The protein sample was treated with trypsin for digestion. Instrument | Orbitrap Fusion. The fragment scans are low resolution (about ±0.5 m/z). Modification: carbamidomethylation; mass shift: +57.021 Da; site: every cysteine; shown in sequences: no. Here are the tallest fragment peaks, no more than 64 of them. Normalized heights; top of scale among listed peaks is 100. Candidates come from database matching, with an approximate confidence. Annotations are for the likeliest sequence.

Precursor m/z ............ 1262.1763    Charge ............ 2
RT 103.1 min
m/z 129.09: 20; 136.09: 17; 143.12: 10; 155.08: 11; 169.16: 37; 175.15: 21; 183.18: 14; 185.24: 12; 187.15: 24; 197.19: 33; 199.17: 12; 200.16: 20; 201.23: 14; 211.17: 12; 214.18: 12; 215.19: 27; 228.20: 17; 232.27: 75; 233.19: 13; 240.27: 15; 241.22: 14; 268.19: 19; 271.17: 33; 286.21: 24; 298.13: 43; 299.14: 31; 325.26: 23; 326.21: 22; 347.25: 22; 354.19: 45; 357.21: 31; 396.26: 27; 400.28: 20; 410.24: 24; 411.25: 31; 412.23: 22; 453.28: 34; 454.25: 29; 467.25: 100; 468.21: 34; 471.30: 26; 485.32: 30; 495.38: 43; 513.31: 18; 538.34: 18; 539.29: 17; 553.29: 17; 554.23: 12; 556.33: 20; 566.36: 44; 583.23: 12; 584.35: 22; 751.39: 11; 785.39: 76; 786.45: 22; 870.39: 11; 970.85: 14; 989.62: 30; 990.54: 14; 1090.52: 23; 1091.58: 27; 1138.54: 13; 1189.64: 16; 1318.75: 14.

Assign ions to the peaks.
175.15  y1 +R
232.27  y2 +G
347.25  y3 +D
785.39  y7
989.62  y9 +GF
1090.52  y10 +T
1189.64  y11 +V
970.85  y18++
215.19  b2 +TI
286.21  b3 +A
357.21  b4 +A
485.32  b6 +AG
584.35  b7 +V
214.18  y2-H2O
197.19  b2-H2O
268.19  b3-H2O
410.24  b5-H2O
467.25  b6-H2O
566.36  b7-H2O
187.15  a2
400.28  a5
556.33  a7
468.21  b6-H2O isotope
786.45  y7 isotope
990.54  y9 isotope

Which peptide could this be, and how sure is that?
TIAAAGVPVTPVEQVTGFPEVLDGR, 99%

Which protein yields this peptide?
Bifunctional purine biosynthesis protein PurH (purH, I7GFE4), residues 43 to 67.

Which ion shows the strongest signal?
You are looking at b6-H2O at m/z 467.25, which corresponds to the first 6 residues (TIAAAG), charge 1+ after loss of water.

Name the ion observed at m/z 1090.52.
m/z 1090.52 represents y10, namely the last 10 residues (TGFPEVLDGR), charge 1+.